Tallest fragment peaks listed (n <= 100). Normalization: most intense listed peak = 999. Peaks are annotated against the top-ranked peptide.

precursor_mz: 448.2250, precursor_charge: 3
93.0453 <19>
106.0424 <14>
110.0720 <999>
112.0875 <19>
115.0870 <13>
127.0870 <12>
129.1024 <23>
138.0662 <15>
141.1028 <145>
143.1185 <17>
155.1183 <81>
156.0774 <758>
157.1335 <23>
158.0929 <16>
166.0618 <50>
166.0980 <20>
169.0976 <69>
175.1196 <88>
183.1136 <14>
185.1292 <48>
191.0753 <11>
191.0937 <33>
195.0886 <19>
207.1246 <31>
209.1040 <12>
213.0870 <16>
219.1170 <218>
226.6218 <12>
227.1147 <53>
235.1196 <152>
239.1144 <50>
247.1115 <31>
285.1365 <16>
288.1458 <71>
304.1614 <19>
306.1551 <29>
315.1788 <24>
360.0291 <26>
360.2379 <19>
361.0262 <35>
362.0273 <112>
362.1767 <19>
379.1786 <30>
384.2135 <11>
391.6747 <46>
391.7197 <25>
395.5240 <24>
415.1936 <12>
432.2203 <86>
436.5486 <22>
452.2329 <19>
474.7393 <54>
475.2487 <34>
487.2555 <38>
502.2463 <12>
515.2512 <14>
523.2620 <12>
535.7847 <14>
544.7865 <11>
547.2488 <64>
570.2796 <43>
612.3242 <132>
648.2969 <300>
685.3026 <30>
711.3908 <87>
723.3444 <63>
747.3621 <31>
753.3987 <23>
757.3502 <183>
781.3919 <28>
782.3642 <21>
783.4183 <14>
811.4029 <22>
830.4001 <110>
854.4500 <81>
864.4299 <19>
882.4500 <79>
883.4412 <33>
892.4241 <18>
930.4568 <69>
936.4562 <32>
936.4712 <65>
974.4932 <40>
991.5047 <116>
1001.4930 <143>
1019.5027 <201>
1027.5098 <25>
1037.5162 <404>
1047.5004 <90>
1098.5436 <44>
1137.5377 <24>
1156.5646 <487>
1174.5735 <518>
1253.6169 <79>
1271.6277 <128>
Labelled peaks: y1 at 156.0774 | y2 at 227.1147 | y6++ at 285.1365 | y8 at 723.3444 | y8++ at 362.1767 | y10 at 936.4712 | y11 at 1037.5162 | y12 at 1174.5735 | y13 at 1271.6277 | b2 at 169.0976 | b3 at 306.1551 | y1-H2O at 138.0662 | y2-H2O at 209.1040 | y11-H2O at 1019.5027 | y12-H2O at 1156.5646 | y13-H2O at 1253.6169 | b3-H2O at 288.1458 | b12-H2O at 1098.5436 | a2 at 141.1028 | int. PH-CO at 207.1246 | int. PH at 235.1196 | int. HT at 239.1144 | int. TGR at 315.1788 | imm H at 110.0720 | imm R-NH3 at 112.0875
Possible peptides: {"APHTGRPGPTGSAH": 0.99}
Mods: none; Monoisotopic mass: 1341.6538 Da; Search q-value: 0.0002; Protein: Molybdopterin adenylyltransferase (mog, A0ABY3Z554); Residues: 279-292; Organism: Streptomyces rimosus; Neutral mass: 1341.653 Da

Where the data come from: The sample originates from Streptomyces rimosus subsp. rimosus. Conditions of this sample: material: cells. The proteins had been digested by trypsin. The instrument in this experiment was Q Exactive HF. The peak lists were processed by MaxQuant, which moves fragments of known charge to their 1+ m/z.